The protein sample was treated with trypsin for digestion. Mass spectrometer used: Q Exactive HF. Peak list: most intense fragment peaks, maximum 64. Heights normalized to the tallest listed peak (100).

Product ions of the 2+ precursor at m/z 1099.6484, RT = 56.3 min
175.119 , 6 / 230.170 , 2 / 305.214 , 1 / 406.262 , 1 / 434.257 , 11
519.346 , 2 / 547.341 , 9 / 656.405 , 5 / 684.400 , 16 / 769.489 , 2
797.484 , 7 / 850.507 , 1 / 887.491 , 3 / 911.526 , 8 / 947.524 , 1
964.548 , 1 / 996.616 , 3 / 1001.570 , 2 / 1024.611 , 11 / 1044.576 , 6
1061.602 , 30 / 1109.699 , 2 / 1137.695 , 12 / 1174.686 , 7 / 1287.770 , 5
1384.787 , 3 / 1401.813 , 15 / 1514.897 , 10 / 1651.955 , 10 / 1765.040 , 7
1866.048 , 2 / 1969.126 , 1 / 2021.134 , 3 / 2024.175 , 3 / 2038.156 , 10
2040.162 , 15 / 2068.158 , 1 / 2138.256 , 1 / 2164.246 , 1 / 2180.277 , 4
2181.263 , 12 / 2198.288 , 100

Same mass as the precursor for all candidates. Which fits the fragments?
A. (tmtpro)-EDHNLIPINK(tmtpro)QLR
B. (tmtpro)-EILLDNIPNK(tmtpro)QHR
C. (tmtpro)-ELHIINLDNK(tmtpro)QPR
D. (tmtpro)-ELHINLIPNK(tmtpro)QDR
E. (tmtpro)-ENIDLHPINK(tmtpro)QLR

Choose D, (tmtpro)-ELHINLIPNK(tmtpro)QDR.

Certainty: almost certain
Fragment matches: 175.119 [y_1]; 305.214 [whole tag]; 406.262 [a_1]; 434.257 [b_1]; 519.346 [a_2]; 547.341 [b_2]; 656.405 [a_3]; 684.400 [b_3]; 769.489 [a_4]; 797.484 [b_4]; 850.507 [y_4]; 887.491 [internal-PNK(tmtpro)QD]; 911.526 [b_5]; 947.524 [y_5-NH3]; 964.548 [y_5]; 996.616 [a_6]; 1024.611 [b_6]; 1044.576 [y_6-NH3]; 1061.602 [y_6]; 1109.699 [a_7]; 1137.695 [b_7]; 1174.686 [y_7]; 1287.770 [y_8]; 1384.787 [y_9-NH3]; 1401.813 [y_9]; 1514.897 [y_10]; 1651.955 [y_11]; 1765.040 [y_12]; 2024.175 [b_12]; 2198.288 [precursor]